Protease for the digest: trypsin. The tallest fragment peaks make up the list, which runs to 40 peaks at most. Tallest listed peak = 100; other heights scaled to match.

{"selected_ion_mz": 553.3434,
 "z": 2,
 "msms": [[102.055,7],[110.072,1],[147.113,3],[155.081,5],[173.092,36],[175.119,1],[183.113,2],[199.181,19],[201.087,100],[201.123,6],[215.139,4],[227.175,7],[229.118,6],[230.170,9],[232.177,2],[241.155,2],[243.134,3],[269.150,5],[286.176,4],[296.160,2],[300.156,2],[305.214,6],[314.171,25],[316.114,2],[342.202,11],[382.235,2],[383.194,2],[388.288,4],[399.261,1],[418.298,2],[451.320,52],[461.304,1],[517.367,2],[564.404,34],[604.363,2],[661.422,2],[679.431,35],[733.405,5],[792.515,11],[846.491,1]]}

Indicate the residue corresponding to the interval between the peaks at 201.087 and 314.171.
Measured gap 113.084 versus residue mass 113.084: a match to leucine or isoleucine (L/I).

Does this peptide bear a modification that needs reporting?
Yes. Modification entry: a TMTpro tag on K7.

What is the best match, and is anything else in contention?
* AELLDLK[TMTpro] (confidence 98%)

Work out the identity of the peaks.
imm(E) (102.055), a2+ (173.092), LL-CO internal (199.181), b2+ (201.087), LD-CO internal (201.123), EL-CO internal (215.139), LL internal (227.175), LD internal (229.118), EL internal (243.134), a3+ (286.176), b3-H2O+ (296.160), whole tag (305.214), b3+ (314.171), LLD internal (342.202), y1+ (451.320), y2+ (564.404), y3-H2O+ (661.422), y3+ (679.431), y4+ (792.515)

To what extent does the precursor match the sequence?
Compared with the calculated m/z (553.3430), the error amounts to +0.7 ppm.

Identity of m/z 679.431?
The m/z 679.431 peak is y3+, meaning the last 3 residues (DLK), charge 1+.

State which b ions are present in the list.
b2 and b3.

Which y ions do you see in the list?
y1, y2, y3 and y4.